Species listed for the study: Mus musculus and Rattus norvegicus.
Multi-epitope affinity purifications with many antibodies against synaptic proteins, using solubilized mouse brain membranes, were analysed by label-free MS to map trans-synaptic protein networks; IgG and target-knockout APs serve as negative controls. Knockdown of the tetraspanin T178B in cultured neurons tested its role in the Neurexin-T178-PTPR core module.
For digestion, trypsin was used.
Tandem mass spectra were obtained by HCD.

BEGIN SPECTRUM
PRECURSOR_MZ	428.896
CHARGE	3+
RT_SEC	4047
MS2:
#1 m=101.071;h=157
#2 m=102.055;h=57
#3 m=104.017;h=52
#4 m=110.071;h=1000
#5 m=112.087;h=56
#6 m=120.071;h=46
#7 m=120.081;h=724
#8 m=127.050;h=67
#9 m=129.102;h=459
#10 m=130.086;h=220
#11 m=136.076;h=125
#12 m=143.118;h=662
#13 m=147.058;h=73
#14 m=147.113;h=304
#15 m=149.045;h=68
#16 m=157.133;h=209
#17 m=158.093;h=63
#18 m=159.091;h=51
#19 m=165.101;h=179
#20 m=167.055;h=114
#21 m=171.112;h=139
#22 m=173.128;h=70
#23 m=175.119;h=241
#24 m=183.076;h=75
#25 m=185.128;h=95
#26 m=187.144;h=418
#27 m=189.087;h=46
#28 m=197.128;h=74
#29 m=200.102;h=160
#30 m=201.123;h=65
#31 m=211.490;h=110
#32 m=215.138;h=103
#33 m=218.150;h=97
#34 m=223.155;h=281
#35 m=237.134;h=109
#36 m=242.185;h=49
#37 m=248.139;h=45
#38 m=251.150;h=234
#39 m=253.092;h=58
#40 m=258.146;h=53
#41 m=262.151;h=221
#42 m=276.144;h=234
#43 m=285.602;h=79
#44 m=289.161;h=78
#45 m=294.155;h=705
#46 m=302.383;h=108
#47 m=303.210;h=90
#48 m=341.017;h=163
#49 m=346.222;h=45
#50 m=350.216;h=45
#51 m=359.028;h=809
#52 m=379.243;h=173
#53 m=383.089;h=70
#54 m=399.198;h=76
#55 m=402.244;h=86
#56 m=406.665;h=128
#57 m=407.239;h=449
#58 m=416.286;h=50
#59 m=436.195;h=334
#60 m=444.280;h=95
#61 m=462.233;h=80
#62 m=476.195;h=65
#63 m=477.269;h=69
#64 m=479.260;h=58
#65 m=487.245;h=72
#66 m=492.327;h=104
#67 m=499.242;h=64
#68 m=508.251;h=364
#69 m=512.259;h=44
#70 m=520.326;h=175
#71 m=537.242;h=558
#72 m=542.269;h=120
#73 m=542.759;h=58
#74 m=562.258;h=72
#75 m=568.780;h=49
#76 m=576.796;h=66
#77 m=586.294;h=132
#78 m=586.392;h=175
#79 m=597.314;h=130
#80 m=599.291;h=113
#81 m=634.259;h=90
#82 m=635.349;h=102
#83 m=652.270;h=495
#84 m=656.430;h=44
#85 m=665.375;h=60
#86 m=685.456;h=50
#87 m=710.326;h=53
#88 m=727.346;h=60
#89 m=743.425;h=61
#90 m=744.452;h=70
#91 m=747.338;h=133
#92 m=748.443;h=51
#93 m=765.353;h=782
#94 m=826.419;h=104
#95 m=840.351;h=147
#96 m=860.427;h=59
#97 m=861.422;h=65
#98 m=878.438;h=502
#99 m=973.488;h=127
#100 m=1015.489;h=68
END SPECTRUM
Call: LGVHILDTC[Propionamide]SR
Match probability: 90%
Mods: propionamide on C9; Monoisotopic mass: 1283.6656 Da; Intensity explained: 46%; Residues whose order the peaks leave open: none
Identified fragments:
175.119	y1
262.151	y2
436.195	y3
537.242	y4
652.270	y5
765.353	y6
878.438	y7
1015.489	y8
508.251	y8++
586.294	y10++
171.112	b2
407.239	b4
520.326	b5
158.093	y1-NH3
634.259	y5-H2O
747.338	y6-H2O
860.427	y7-H2O
499.242	y8-H2O++
143.118	a2
242.185	a3
379.243	a4
492.327	a5
294.155	int. GVH
350.216	int. VHI
479.260	int. HILD
110.071	H immonium
112.087	R-NH3 immonium
861.422	y7-H2O iso1